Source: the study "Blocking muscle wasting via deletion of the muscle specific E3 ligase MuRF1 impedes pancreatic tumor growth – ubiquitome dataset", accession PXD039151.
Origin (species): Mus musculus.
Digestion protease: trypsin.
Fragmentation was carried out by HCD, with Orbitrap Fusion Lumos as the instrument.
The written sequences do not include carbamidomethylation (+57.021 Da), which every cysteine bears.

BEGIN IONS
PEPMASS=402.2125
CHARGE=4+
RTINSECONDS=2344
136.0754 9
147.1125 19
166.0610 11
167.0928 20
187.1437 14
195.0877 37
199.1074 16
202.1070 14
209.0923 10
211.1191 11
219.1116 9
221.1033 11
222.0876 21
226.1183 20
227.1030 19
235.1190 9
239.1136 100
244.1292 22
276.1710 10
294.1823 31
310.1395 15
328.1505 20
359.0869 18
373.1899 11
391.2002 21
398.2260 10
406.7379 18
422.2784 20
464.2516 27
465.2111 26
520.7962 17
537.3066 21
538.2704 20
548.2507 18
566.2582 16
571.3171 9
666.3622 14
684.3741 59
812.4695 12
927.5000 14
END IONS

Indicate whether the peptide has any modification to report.
None.

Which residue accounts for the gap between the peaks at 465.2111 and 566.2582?
Between the peaks lies a gap of 101.0471, matching threonine (T), for which the residue mass is 101.0477.

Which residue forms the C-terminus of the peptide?
Lysine (K).

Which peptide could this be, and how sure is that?
THPETLDKFDKFK
Posterior probability: 99%

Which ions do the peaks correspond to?
239.1136  b_2+
684.3741  y_5+
294.1823  y_2+
464.2516  y_7++
465.2111  b_4+
244.1292  internal DK
391.2002  internal DKF
537.3066  y_4+
538.2704  internal FDKF
328.1505  internal PET
422.2784  y_3+
227.1030  internal PE
147.1125  y_1+
406.7379  y_6++
548.2507  b_5-H2O+
520.7962  y_8++
566.2582  b_5+
199.1074  internal PE-CO
310.1395  internal PET-H2O
666.3622  y_5-H2O+
927.5000  y_7+
812.4695  y_6+
211.1191  a_2+
221.1033  b_2-H2O+
398.2260  y_6-NH3++
209.0923  internal PE-H2O
276.1710  y_2-H2O+
571.3171  y_9++
235.1190  internal HP

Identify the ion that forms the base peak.
For m/z 239.1136, the assignment is b_2+: the first 2 residues (TH), charge 1+.

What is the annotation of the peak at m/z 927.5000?
The ion at m/z 927.5000 is y_7+, corresponding to the last 7 residues (DKFDKFK), charge 1+.

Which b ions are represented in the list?
b2, b4 and b5.

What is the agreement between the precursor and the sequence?
Calculation gives m/z 402.2122, hence an error of +0.6 ppm.